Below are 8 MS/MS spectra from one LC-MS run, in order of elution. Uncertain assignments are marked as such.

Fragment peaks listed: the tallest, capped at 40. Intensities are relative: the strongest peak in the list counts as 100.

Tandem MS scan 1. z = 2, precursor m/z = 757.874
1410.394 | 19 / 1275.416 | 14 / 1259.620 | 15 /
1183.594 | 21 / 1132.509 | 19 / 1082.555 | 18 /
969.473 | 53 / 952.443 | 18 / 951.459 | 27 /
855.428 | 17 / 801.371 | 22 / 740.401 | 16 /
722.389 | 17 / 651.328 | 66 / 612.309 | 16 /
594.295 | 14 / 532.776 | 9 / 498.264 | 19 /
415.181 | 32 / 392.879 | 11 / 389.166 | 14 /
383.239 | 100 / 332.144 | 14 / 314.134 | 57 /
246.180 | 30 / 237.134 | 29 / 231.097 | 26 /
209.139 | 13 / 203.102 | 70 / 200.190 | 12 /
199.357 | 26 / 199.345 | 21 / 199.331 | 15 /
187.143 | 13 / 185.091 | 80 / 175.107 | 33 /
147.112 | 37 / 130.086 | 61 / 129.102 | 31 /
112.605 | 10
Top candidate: TTETLNDKNN[+0.9840]HVK
Confidence: 98%
Alternatives: none
Formula: C62H103N19O25; Explained intensity: 75%
Fragment assignments: 129.102 = y1-H2O+; 130.086 = y1-NH3+; 147.112 = y1+; 175.107 = a2+; 185.091 = b2-H2O+; 203.102 = b2+; 209.139 = int. HV-CO; 231.097 = int. TE; 237.134 = int. HV; 246.180 = y2+; 314.134 = b3-H2O+; 332.144 = b3+; 383.239 = y3+; 415.181 = b4-H2O+; 498.264 = y4+; 532.776 = y9-H2O++; 612.309 = y5+; 740.401 = y6+; 855.428 = y7+; 951.459 = y8-H2O+; 952.443 = y8-NH3+; 969.473 = y8+; 1082.555 = y9+; 1132.509 = b10+; 1183.594 = y10+

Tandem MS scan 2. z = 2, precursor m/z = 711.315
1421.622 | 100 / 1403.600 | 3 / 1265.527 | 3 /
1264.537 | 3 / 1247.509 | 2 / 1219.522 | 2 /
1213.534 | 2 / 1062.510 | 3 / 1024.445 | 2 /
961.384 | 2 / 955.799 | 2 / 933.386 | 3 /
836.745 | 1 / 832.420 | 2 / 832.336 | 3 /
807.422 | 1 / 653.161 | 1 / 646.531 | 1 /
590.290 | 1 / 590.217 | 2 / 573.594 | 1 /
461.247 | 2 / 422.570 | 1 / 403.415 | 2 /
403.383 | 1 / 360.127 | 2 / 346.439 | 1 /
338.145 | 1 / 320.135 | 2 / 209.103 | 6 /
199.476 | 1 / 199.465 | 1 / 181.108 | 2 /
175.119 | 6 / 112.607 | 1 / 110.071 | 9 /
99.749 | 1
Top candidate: HAETELEEAQSR + a sodium ion in place of a proton (+21.982 Da) (site open)
Confidence: 90%
Alternatives: none
Fragment assignments: 110.071 = Imm-H; 175.119 = y1+; 181.108 = a2+; 209.103 = b2+; 360.127 = b3+; 461.247 = y4+; 590.217 = b5+; 590.290 = y5+; 832.336 = b7+; 832.420 = y7+; 933.386 = a8+; 961.384 = b8+; 1062.510 = y9+; 1213.534 = y10+; 1219.522 = a11+; 1247.509 = b11+; 1421.622 = prec+

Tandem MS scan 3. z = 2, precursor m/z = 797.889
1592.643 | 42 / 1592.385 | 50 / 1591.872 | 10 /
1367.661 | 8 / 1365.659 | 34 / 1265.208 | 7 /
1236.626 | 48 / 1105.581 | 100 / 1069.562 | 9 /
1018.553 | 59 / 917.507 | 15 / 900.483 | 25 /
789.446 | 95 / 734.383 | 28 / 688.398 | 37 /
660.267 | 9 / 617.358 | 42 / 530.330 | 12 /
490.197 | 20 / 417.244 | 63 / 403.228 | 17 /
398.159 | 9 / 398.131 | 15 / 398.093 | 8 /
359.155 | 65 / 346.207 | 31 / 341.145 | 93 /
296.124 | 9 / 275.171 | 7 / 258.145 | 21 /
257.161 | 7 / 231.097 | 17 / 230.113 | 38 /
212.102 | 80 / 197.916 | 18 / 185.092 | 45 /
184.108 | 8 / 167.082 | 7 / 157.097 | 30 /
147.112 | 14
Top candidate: [+57.0215]-ATEMSTQTASLAAQK
Confidence: 70%
Alternatives: something unlisted (30%)
Fragment assignments: 147.112 = y1+; 212.102 = b2-H2O+; 230.113 = b2+; 231.097 = int. TE; 257.161 = y2-H2O+; 258.145 = y2-NH3+; 275.171 = y2+; 341.145 = b3-H2O+; 346.207 = y3+; 359.155 = b3+; 417.244 = y4+; 490.197 = b4+; 530.330 = y5+; 617.358 = y6+; 660.267 = b6-H2O+; 688.398 = y7+; 789.446 = y8+; 900.483 = y9-NH3+; 917.507 = y9+; 1018.553 = y10+; 1105.581 = y11+; 1236.626 = y12+; 1365.659 = y13+

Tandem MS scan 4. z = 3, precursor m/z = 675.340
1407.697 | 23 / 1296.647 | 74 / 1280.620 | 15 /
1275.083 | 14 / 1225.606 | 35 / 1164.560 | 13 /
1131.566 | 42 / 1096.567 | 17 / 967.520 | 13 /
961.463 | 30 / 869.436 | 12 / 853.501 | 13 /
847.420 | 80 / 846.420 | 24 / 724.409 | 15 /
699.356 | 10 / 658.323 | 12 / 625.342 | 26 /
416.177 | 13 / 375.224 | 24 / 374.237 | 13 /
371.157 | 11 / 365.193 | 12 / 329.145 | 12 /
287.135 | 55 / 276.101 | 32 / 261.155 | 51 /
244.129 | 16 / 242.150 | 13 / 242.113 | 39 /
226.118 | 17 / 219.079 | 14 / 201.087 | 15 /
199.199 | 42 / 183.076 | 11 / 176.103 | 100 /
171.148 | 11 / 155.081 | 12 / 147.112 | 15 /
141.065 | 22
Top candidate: [+57.0215]-TQEALQAEEDKVNHLNK
Confidence: 60%
Alternatives: something unlisted (40%)
Fragment assignments: 147.112 = y1+; 244.129 = y2-NH3+; 261.155 = y2+; 287.135 = b2+; 329.145 = int. QEA; 365.193 = int. NHL; 374.237 = y3+; 416.177 = b3+; 625.342 = y5+; 724.409 = y6+; 869.436 = y15++; 967.520 = y8+; 1096.567 = y9+; 1225.606 = y10+; 1296.647 = y11+; 1407.697 = y12-NH3+

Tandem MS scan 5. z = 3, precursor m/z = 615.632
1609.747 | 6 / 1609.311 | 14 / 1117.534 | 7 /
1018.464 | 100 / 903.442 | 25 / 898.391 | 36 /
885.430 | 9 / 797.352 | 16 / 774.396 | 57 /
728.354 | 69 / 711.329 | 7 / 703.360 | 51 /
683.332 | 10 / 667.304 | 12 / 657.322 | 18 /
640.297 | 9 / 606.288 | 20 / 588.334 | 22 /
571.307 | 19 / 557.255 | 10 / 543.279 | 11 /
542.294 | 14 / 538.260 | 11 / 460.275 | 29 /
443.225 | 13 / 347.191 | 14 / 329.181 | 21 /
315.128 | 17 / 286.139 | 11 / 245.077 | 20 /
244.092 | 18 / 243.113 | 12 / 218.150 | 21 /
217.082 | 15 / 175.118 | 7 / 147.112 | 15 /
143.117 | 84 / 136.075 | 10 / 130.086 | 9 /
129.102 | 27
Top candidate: [+57.0215]-LDKENAVDEADQLEAK
Confidence: 75%
Alternatives: something unlisted (25%)
Fragment assignments: 129.102 = y1-H2O+; 130.086 = y1-NH3+; 143.117 = a1+; 147.112 = y1+; 217.082 = int. DE-CO; 218.150 = y2+; 244.092 = int. EN; 245.077 = int. DE; 286.139 = b2+; 315.128 = int. ENA; 329.181 = y3-H2O+; 347.191 = y3+; 443.225 = int. KENA; 460.275 = y4+; 543.279 = b4+; 571.307 = y5-NH3+; 588.334 = y5+; 640.297 = b5-NH3+; 657.322 = b5+; 703.360 = y6+; 711.329 = b6-NH3+; 728.354 = b6+; 774.396 = y7+; 885.430 = y8-H2O+; 903.442 = y8+; 1018.464 = y9+; 1117.534 = y10+

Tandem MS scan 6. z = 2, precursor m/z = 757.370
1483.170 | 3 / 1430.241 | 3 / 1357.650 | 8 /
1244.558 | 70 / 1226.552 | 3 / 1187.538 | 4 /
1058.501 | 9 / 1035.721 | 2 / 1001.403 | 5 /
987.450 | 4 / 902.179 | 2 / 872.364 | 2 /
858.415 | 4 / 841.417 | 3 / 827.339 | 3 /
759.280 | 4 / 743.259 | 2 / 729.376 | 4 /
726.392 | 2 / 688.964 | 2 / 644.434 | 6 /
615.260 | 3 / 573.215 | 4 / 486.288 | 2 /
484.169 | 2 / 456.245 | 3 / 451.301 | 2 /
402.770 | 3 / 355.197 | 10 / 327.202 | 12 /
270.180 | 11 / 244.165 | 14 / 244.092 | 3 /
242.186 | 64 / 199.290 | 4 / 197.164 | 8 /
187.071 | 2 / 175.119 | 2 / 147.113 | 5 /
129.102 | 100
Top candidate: [+57.0215]-VIGEAEENEIEPK
Confidence: 80%
Alternatives: something unlisted (20%)
Fragment assignments: 129.102 = a1+; 147.113 = y1+; 187.071 = int. GE; 242.186 = a2+; 244.092 = int. EN; 244.165 = y2+; 270.180 = b2+; 327.202 = b3+; 355.197 = y3-H2O+; 456.245 = b4+; 486.288 = y4+; 729.376 = y6+; 858.415 = y7+; 987.450 = y8+; 1058.501 = y9+; 1187.538 = y10+; 1226.552 = y11-H2O+; 1244.558 = y11+; 1357.650 = y12+

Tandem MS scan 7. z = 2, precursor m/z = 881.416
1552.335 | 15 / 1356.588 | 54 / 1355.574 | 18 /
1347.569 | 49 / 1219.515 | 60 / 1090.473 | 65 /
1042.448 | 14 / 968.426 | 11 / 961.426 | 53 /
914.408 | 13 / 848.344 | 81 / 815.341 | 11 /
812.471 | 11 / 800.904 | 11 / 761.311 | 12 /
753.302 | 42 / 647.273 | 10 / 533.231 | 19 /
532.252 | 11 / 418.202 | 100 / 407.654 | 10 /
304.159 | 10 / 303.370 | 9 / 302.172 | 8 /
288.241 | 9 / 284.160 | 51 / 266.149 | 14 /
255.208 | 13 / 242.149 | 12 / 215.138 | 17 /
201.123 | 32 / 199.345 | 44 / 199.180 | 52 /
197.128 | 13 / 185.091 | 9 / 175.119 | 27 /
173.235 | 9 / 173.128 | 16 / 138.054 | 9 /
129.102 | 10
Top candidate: ITSIQEELSNNN[+0.9840]NER
Confidence: 90%
Alternatives: none
Formula: C70H116N22O31; Explained intensity: 61%
Fragment assignments: 173.128 = int. SI-CO; 175.119 = y1+; 197.128 = b2-H2O+; 201.123 = int. SI; 215.138 = b2+; 242.149 = int. IQ; 284.160 = b3-H2O+; 302.172 = b3+; 304.159 = y2+; 418.202 = y3+; 533.231 = y4+; 647.273 = y5+; 761.311 = y6+; 848.344 = y7+; 961.426 = y8+; 1090.473 = y9+; 1219.515 = y10+; 1347.569 = y11+

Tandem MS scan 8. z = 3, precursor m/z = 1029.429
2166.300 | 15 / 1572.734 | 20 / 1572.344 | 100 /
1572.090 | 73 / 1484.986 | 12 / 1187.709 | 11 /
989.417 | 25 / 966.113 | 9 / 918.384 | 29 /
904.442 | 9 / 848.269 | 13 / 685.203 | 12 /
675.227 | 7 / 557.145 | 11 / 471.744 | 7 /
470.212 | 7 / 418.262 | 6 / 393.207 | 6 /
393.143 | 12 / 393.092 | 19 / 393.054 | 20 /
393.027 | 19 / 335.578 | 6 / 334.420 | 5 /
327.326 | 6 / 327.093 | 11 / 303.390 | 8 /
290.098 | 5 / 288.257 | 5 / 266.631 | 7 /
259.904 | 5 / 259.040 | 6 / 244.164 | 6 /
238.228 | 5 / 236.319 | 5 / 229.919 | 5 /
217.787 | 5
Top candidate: N[-17.0265]NDDDQYIWESSAGGTFTIAPDDSEMPK
Confidence: 20%
Alternatives: NN[-17.0265]DDDQYIWESSAGGTFTIAPDDSEMPK (20%); something unlisted (60%)
The doubt is over which residue is modified.
Fragment assignments, taking the likeliest candidate: 244.164 = y2+; 327.093 = b3+; 557.145 = b5+; 675.227 = int. PDDSEM; 685.203 = b6+; 848.269 = b7+; 918.384 = y8+; 989.417 = y9+

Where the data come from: Biological source: Schistosoma mansoni. The sample: material: esophageal fragment of adult worm; time: adult, 45 days after mouse infection. Digestion enzyme: trypsin. The mass spectrometer was Q Exactive HF.